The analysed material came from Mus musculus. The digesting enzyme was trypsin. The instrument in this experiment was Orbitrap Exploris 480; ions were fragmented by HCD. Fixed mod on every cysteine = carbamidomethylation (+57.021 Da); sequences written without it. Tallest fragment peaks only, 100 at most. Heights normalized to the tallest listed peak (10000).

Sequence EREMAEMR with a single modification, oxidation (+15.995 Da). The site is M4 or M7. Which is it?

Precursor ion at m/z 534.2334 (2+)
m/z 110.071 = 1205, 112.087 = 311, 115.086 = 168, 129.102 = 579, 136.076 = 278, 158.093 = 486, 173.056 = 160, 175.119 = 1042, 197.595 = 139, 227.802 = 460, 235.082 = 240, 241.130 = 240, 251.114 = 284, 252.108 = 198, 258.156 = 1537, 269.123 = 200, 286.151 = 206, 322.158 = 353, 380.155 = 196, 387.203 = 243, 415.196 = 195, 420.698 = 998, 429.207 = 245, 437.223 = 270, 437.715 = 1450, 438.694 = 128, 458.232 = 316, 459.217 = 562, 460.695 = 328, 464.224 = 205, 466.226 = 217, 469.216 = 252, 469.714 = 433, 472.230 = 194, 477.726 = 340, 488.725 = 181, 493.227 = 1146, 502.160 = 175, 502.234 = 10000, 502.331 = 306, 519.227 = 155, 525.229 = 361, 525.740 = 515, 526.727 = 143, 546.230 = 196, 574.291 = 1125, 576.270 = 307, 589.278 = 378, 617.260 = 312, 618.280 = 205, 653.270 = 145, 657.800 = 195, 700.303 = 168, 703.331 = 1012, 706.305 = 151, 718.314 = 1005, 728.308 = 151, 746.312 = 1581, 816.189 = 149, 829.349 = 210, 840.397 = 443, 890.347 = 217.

The modification is assigned to M7: EREMAEM[+15.9949]R. y2+ at 322.158, b5+ at 617.260 and b6+ at 746.312 will fit M7 but will not fit M4.

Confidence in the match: very strong, 99%
Annotated peaks: y1+ (175.119); y2+ (322.158); y5+ (653.270); y7++ (469.714); b2+ (286.151); b3+ (415.196); b4+ (546.230); b5+ (617.260); b6+ (746.312); y1-NH3+ (158.093); y4-CH4SO+ (458.232); y7-CH4SO++ (437.715); b2-NH3+ (269.123); b6-H2O+ (728.308); b7-CH4SO+ (829.349); a2+ (258.156); a3+ (387.203); a5+ (589.278); a6+ (718.314); prec-CH4SO++ (502.234); prec-H2O++ (525.229); R-NH3 immonium (112.087)